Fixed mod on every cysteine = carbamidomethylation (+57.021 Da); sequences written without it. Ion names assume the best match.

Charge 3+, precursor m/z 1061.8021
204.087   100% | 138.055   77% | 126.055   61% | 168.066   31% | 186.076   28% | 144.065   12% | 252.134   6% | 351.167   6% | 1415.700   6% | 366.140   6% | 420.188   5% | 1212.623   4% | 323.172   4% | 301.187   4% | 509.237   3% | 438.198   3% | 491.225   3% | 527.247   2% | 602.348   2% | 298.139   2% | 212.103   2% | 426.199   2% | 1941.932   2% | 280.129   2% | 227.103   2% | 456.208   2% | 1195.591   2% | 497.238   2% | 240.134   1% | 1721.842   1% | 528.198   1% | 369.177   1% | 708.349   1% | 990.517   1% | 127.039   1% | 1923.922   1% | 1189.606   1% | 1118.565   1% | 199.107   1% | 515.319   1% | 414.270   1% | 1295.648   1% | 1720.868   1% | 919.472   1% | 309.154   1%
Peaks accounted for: none made
Possible peptides: unidentified
Observed mass: 3182.384 Da

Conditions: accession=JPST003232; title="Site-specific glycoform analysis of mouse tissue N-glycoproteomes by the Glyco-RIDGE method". Sample organism: Mus musculus. Sample conditions: material: pancreas. The proteins were cleaved with trypsin. Tandem mass spectra were obtained on LTQ Orbitrap Velos.